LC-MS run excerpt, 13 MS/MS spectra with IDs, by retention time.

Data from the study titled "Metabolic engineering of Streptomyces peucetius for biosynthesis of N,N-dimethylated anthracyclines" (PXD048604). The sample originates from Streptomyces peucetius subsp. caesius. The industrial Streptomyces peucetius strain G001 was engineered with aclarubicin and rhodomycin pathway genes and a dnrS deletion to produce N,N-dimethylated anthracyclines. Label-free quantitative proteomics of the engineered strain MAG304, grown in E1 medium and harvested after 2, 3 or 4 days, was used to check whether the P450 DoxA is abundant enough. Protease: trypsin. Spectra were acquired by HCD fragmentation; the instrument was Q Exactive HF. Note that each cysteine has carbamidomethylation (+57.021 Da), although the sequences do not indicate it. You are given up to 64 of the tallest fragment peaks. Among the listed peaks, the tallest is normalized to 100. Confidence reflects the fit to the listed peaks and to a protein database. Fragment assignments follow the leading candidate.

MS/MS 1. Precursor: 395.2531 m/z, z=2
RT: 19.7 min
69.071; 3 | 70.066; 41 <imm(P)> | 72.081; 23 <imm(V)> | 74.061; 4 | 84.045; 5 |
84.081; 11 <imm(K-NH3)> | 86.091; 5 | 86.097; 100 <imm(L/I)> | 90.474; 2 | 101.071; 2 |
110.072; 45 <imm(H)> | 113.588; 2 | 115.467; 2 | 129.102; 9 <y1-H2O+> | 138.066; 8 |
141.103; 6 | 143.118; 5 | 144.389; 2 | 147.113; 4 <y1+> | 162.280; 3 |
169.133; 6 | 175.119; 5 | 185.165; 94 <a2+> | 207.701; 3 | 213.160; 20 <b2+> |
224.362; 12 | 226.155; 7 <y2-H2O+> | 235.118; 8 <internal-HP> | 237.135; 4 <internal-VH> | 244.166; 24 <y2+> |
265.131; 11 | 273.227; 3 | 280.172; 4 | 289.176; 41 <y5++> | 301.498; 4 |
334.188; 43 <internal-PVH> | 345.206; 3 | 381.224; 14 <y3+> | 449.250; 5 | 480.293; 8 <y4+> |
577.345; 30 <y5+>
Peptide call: IVPVHPK, probability 99%

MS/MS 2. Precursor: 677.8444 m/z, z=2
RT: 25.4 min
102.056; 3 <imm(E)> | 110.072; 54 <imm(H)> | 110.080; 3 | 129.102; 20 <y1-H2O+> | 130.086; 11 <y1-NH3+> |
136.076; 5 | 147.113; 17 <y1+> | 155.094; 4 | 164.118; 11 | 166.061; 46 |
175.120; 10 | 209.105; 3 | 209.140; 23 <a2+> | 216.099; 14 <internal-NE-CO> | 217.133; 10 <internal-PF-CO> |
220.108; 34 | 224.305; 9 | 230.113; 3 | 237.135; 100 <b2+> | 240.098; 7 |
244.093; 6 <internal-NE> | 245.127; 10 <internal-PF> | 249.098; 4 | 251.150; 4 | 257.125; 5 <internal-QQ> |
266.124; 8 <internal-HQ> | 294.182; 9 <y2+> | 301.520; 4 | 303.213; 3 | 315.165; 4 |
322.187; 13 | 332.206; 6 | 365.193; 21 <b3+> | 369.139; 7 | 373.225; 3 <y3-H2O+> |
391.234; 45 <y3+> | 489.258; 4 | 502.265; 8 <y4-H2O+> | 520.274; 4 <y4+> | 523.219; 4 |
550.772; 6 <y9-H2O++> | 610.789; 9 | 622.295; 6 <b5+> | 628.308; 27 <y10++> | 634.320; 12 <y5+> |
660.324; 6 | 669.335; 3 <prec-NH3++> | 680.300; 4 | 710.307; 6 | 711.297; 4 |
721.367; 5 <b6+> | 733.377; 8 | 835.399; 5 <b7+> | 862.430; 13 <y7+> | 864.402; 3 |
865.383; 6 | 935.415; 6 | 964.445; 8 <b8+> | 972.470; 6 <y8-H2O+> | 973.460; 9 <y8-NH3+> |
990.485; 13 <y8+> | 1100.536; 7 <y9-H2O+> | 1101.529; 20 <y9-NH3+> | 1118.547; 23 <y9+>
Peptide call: VHQQEVNEPFK, probability 99%

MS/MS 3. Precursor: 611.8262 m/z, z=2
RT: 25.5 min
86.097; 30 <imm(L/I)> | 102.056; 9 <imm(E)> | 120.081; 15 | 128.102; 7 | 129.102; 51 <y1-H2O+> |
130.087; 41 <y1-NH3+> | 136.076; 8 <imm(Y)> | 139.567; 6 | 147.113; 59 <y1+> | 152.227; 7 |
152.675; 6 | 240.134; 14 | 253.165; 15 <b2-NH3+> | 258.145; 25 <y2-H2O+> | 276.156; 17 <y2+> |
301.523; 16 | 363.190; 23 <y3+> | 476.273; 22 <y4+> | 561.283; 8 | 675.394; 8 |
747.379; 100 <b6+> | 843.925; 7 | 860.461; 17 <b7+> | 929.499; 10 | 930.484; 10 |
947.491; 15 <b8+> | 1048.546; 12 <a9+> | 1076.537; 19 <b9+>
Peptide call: LRAQYDISEK, probability 90%

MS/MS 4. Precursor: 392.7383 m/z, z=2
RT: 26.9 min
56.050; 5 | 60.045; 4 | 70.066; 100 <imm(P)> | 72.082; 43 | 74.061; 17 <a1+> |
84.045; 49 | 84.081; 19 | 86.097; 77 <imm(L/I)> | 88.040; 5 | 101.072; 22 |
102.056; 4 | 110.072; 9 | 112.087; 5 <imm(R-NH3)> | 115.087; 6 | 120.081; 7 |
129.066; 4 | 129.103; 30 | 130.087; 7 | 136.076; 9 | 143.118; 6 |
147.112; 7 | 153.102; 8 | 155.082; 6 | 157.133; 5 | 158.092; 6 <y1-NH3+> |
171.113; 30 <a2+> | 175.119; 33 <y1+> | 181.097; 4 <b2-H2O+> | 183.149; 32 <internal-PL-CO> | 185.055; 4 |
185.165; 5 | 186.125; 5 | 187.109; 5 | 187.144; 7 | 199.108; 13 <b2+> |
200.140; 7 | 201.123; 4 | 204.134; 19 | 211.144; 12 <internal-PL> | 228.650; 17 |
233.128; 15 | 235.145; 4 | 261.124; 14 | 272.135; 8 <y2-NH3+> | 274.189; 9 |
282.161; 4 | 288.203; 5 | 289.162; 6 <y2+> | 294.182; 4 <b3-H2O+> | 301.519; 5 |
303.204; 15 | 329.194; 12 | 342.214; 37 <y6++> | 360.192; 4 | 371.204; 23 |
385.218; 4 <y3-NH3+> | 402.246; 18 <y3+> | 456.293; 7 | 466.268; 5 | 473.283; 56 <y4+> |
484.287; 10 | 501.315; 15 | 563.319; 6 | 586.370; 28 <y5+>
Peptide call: TPLAINR, probability 99%
Likely co-fragmented peptide: VRDLQPYVGK/3 at m/z 392.22, with y1+ 147.112, y2+ 204.134, y3+ 303.204, b3+ 371.204, y4+ 466.268, b4+ 484.287, y5+ 563.319

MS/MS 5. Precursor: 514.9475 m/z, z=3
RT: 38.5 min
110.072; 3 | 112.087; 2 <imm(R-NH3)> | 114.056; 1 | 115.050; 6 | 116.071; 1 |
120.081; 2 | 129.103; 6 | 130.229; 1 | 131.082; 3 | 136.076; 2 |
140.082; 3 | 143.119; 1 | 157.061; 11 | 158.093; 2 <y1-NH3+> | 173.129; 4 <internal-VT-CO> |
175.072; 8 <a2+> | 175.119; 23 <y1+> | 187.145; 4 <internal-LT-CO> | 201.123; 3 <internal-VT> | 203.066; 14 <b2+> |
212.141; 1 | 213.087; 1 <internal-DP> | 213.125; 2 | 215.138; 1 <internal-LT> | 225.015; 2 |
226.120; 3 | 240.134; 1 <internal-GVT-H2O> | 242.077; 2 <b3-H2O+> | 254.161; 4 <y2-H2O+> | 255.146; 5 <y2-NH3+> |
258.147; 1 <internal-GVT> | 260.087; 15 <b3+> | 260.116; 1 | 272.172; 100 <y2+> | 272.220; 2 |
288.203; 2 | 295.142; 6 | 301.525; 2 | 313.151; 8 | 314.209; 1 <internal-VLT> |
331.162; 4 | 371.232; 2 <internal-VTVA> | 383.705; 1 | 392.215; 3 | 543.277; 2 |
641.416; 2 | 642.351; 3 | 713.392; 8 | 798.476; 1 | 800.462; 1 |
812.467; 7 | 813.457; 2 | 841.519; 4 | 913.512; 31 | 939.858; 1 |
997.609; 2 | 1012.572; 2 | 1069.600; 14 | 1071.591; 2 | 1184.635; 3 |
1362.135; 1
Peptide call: SDGVTVAVLTGRDPR, probability 90%

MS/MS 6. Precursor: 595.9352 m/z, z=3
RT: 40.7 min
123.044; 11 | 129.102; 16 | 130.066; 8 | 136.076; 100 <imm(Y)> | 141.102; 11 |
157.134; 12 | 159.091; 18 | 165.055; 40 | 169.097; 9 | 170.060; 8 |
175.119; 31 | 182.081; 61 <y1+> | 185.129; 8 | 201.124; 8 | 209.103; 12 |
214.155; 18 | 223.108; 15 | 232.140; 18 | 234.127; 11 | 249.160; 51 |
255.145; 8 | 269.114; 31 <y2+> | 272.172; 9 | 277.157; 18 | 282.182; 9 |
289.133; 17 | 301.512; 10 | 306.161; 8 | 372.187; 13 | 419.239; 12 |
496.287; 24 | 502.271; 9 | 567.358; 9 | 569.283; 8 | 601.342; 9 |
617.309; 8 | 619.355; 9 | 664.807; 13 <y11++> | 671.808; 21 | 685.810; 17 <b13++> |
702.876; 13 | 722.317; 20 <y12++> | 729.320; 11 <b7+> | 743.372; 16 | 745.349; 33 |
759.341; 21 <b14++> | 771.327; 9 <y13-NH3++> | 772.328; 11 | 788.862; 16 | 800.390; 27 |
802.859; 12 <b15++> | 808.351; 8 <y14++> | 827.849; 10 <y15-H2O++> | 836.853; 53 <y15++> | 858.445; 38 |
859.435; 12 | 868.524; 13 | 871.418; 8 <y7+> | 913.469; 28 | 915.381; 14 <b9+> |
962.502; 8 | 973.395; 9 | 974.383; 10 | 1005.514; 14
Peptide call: IGGDDRDADRPMAFSY, probability 99%

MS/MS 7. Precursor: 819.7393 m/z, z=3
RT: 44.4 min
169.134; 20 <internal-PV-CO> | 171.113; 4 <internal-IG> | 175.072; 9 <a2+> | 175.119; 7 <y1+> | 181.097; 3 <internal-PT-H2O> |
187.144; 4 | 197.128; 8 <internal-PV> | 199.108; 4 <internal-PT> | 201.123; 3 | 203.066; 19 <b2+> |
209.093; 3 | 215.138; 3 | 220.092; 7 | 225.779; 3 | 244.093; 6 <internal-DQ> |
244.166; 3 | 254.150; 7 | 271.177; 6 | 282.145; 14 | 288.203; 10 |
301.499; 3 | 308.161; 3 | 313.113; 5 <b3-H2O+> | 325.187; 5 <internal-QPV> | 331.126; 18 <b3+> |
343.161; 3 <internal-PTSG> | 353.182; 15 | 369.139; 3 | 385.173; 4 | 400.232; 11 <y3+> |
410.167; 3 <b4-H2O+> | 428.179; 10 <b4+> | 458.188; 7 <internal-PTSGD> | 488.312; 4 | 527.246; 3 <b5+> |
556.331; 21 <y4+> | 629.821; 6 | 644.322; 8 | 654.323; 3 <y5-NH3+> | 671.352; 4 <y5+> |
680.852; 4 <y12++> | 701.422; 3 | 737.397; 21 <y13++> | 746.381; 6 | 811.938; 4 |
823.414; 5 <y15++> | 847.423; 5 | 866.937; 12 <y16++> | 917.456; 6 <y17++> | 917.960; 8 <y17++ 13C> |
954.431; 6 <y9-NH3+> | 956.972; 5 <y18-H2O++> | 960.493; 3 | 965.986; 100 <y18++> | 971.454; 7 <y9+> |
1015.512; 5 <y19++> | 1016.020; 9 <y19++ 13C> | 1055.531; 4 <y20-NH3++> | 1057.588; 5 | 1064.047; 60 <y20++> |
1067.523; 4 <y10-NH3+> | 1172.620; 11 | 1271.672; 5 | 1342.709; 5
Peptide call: SDQPVPTSGDIYLIGGGEDRPQR, probability 99%

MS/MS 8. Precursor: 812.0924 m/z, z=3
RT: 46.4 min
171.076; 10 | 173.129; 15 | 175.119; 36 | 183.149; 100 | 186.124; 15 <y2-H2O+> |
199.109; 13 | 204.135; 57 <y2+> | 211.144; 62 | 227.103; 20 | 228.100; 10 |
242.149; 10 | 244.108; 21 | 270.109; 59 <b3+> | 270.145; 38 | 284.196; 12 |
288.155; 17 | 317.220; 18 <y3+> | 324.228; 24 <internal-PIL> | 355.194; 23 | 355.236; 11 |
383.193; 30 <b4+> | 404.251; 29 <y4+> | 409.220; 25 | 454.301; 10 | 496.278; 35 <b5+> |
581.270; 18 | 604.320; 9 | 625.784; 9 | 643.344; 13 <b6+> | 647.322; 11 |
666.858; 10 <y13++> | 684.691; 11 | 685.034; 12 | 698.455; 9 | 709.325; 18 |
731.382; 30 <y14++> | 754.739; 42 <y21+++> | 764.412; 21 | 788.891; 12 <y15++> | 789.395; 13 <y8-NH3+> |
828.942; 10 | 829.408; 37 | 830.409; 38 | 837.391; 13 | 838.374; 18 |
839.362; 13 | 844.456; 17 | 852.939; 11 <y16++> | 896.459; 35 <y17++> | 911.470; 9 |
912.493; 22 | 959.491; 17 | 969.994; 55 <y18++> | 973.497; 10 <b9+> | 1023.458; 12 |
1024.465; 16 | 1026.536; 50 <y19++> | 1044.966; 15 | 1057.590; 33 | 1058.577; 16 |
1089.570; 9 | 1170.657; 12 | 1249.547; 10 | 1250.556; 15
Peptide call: GDPILFSKDEGIRAETTAESLGK, probability 99%
Likely co-fragmented peptide: GWTPPAQEEGEPEWQQGDSFR/3 at m/z 811.03, with y1+ 175.119, b2+ 244.108, y3+ 409.220, y5+ 581.270, y6+ 709.325, y7+ 837.391

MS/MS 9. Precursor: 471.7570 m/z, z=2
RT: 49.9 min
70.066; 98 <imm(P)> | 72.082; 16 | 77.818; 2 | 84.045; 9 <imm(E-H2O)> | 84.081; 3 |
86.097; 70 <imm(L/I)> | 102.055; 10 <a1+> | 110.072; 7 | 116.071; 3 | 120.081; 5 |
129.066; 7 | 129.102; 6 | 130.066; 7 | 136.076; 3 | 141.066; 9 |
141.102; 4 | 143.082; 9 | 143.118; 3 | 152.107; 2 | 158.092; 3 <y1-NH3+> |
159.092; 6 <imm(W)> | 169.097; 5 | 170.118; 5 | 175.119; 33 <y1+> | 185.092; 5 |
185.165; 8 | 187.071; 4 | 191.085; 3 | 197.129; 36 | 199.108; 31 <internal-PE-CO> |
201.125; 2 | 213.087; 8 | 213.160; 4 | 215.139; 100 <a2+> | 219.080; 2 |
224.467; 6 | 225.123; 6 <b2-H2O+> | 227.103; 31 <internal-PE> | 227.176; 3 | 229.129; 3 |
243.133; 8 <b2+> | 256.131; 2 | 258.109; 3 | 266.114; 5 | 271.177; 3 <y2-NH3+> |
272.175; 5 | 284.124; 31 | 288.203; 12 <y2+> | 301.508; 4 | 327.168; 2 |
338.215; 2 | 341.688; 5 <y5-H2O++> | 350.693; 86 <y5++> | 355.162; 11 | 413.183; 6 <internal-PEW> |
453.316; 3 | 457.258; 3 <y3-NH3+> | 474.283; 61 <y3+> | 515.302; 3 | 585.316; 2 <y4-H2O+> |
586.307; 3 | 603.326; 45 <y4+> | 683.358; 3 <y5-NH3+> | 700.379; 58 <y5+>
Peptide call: ELPEWLR, probability 99%

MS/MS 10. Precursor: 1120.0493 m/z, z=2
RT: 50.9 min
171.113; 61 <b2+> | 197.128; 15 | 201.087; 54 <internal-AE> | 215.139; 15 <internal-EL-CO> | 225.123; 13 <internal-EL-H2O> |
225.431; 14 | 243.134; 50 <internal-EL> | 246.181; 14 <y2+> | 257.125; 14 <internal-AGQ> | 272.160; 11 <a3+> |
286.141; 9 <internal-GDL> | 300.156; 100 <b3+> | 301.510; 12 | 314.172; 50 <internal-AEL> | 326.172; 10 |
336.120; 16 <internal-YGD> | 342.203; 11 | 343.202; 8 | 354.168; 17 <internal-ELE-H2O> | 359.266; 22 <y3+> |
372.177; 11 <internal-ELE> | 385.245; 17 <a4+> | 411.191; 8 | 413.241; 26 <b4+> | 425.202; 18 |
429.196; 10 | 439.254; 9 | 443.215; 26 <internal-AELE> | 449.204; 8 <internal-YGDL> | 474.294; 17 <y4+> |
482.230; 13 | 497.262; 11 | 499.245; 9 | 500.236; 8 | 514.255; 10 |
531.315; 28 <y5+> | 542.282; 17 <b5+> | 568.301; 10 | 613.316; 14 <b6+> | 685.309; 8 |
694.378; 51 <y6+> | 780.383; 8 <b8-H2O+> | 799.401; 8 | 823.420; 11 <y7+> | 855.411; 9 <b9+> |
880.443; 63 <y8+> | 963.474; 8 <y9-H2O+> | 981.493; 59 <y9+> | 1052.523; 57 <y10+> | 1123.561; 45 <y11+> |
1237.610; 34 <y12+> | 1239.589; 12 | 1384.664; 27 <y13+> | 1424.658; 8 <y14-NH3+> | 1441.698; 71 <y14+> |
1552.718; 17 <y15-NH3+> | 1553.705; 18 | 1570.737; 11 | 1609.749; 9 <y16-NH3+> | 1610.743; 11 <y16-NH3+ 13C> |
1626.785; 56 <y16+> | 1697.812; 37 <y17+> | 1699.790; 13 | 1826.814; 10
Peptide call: VAELEAGQGFNAATGEYGDLVK, probability 99%

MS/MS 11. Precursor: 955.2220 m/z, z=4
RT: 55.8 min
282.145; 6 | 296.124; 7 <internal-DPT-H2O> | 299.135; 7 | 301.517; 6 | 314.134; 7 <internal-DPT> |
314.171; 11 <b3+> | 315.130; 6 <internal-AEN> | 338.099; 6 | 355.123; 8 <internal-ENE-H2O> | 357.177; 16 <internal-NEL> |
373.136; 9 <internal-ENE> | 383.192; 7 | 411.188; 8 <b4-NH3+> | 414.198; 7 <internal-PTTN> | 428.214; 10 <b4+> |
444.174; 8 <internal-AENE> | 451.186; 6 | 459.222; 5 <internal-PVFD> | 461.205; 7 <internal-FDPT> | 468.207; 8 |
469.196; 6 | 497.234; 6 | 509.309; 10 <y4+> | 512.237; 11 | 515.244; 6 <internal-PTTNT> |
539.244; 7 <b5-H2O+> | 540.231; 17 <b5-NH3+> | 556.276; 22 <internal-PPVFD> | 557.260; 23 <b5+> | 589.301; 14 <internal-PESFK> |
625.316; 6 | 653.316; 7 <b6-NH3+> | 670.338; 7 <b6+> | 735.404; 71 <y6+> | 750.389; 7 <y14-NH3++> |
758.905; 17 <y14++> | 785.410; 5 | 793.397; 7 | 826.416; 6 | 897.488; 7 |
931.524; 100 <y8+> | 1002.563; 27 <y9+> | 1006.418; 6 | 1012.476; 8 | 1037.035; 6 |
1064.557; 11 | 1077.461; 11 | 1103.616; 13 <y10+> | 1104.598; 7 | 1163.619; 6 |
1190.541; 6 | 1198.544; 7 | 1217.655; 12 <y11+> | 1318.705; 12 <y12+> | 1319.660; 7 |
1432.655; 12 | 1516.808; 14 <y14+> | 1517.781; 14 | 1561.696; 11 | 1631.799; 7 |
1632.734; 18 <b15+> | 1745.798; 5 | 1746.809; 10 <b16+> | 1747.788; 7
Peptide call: LAENELAESFADADRNPPVFDPTTNTAPVPESFKK, probability 90%

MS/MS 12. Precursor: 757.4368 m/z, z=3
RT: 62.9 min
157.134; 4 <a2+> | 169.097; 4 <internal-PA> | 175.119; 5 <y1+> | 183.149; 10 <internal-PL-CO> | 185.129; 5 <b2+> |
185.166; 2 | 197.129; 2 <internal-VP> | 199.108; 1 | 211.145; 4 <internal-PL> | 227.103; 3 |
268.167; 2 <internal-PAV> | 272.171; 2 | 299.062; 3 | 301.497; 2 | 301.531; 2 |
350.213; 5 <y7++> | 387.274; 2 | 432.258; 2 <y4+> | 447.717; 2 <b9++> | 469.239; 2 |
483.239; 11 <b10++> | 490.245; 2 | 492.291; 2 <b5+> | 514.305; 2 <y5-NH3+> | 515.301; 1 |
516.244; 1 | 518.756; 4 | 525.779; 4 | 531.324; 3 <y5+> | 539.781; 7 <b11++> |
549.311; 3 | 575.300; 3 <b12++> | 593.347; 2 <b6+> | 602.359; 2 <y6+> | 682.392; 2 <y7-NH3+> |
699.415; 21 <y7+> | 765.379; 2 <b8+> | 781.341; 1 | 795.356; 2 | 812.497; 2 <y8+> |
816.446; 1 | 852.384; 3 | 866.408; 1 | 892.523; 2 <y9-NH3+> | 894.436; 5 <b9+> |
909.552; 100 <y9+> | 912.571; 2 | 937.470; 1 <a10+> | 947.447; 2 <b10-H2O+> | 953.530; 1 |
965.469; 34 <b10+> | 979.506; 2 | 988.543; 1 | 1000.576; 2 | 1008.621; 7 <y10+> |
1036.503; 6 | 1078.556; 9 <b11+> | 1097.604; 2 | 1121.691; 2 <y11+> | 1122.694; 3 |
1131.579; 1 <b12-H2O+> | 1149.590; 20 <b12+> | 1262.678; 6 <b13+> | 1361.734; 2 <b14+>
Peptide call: IAVAHTGDEAIALVPLPAVSLGR, probability 99%

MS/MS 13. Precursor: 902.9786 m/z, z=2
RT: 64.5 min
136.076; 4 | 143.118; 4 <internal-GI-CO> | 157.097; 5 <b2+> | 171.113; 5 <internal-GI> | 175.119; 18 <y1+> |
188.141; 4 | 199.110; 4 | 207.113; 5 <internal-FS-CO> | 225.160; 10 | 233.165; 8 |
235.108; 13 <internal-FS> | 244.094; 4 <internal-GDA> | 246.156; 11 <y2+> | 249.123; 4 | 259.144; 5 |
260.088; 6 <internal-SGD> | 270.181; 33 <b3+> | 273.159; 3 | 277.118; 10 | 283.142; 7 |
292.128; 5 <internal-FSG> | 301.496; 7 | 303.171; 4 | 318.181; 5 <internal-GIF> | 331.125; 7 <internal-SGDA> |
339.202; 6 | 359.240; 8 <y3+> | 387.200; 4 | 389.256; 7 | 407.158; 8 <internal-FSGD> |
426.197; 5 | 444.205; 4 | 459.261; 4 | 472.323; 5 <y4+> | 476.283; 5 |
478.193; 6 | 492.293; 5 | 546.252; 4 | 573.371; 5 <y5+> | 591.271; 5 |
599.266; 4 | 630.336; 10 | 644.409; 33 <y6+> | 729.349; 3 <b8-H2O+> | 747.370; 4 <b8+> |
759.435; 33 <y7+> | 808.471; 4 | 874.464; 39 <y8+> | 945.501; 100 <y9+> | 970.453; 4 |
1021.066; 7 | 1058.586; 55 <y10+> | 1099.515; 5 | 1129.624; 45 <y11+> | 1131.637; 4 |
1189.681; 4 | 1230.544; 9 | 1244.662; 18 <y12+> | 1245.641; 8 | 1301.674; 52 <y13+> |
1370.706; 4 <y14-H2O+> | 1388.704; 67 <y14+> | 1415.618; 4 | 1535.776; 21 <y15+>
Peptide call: VGIFSGDALADDATLLAR, probability 99%